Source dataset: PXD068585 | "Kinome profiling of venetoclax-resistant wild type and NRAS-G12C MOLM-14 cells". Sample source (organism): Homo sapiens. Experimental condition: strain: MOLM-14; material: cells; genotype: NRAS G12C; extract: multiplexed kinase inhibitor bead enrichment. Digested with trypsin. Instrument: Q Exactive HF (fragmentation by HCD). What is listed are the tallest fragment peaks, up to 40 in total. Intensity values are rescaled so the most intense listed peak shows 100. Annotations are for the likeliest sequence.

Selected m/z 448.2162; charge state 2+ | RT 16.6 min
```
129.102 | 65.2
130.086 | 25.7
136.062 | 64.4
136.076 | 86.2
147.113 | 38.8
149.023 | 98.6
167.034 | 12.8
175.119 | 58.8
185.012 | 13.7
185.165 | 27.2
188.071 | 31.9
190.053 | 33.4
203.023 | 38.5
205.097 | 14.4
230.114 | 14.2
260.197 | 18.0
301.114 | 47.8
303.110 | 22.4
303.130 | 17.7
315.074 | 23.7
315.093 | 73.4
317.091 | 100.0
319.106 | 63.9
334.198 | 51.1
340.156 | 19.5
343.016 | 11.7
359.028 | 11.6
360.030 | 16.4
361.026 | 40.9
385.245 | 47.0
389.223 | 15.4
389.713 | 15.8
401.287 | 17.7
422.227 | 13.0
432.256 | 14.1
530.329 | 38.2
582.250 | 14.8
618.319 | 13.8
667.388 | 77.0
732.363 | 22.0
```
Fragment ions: 175.119 (y1+) | 618.319 (y5+) | 732.363 (y6+) | 136.076 (Y immonium)
Call: YNENTVR
Reliability: 0.65
Precursor neutral mass: 894.418 Da